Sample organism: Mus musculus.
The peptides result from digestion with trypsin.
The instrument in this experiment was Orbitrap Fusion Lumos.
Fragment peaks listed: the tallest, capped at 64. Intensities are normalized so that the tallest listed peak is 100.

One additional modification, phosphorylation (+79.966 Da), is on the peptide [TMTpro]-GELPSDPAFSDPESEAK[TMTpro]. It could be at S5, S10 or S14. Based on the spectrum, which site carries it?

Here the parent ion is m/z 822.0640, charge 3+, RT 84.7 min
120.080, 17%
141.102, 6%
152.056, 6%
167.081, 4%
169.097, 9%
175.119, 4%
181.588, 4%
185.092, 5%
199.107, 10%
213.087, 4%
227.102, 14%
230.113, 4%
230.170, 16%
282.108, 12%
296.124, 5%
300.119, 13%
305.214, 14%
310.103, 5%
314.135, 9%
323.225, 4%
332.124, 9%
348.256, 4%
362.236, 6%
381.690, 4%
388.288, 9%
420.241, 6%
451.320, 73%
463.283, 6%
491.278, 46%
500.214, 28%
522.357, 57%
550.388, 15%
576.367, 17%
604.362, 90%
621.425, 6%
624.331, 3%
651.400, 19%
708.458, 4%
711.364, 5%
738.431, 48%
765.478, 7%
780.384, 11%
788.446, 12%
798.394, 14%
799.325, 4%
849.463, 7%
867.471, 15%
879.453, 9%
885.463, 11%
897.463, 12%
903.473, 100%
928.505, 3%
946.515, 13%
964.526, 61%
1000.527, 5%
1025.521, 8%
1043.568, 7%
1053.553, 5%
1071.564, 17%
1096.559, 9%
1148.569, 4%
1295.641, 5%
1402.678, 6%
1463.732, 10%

The ion evidence from y(4)+ at 738.431, y(5)+ at 867.471 and y(6)+ at 964.526 matches a modified S10 and not a modification on S14. b(5)+ at 788.446, b(6)+ at 903.473 and b(8)+ at 1071.564: consistent with S10, not with S5. The site is S10: [TMTpro]-GELPSDPAFS[Phospho]DPESEAK[TMTpro].

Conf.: 0.99
Marked peaks:
120.080 → Imm-F
141.102 → int(PA-CO)
167.081 → int(PS-H2O)
169.097 → int(PA)
185.092 → int(PS)
199.107 → int(PE-CO)
213.087 → int(DP)
227.102 → int(PE)
282.108 → int(PSD-H2O)
296.124 → int(PES-H2O)
300.119 → int(PSD)
305.214 → cleaved tag
314.135 → int(PES)
362.236 → b(1)+
451.320 → y(1)+
463.283 → a(2)+
491.278 → b(2)+
522.357 → y(2)+
576.367 → a(3)+
604.362 → b(3)+
651.400 → y(3)+
738.431 → y(4)+
788.446 → b(5)+
849.463 → y(5)-H2O+
867.471 → y(5)+
885.463 → b(6)-H2O+
903.473 → b(6)+
946.515 → y(6)-H2O+
964.526 → y(6)+
1000.527 → b(7)+
1043.568 → a(8)+
1053.553 → b(8)-H2O+
1071.564 → b(8)+
1148.569 → y(8)-H3PO4+
1295.641 → y(9)-H3PO4+
1402.678 → b(11)-H3PO4+
1463.732 → y(11)-H3PO4+